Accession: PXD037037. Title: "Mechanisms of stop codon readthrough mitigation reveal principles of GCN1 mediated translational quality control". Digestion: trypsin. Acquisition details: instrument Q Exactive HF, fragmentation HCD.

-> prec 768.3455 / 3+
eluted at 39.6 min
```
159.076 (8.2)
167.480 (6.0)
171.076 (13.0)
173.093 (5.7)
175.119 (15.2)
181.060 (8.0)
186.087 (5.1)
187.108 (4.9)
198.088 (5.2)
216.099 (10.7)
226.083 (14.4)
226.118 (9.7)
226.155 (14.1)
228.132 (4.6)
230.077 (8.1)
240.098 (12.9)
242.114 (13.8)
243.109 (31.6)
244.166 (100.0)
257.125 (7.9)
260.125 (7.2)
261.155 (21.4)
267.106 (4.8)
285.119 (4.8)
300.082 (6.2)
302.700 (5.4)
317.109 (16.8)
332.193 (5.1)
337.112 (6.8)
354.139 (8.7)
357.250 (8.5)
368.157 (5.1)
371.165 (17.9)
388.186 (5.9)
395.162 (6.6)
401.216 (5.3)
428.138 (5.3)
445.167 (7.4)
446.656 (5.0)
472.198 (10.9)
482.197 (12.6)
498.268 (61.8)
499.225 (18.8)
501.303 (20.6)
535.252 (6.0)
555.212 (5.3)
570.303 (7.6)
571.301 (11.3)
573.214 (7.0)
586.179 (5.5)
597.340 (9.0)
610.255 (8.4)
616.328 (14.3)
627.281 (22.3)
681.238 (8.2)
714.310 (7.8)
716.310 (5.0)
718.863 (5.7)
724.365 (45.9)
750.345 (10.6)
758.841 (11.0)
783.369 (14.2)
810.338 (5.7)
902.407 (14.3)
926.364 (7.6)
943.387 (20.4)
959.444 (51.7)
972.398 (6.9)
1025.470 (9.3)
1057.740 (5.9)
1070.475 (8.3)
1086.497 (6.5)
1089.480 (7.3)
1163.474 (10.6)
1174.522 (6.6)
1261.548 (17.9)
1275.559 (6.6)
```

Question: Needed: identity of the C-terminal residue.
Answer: It is lysine (K).

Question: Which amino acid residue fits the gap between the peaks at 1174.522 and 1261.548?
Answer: A gap of 87.026 fits serine (S), residue mass 87.032.

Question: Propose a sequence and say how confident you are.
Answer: NQQQQSNDVSSQGGNDDGSIPK, confident

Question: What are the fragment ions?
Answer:
- 244.17: y2
- 357.25: y3
- 501.30: y5
- 616.33: y6
- 902.41: y9
- 959.44: y10
- 1174.52: y12
- 1261.55: y13
- 243.11: b2
- 371.17: b3
- 499.23: b4
- 627.28: b5
- 714.31: b6
- 943.39: b8
- 226.16: y2-H2O
- 1070.48: y11-NH3
- 535.25: y11-H2O 2+
- 226.08: b2-NH3
- 354.14: b3-NH3
- 482.20: b4-NH3
- 610.26: b5-NH3
- 810.34: b7-H2O
- 926.36: b8-NH3
- 186.09: int(QG)
- 187.11: int(VS)
- 198.09: int(QS-H2O)
- 216.10: int(QS)
- 230.08: int(ND)
- 257.13: int(QQ)
- 317.11: int(SND)
- 445.17: int(QSND)

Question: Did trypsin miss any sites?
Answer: No site was missed.

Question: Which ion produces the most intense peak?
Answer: m/z 244.166 is labelled y2, which refers to the last 2 residues (PK), charge 1+.

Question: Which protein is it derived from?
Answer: Uncharacterized protein F32A5.4 (F32A5.4, Q19948, Caenorhabditis elegans), residues 99 to 120.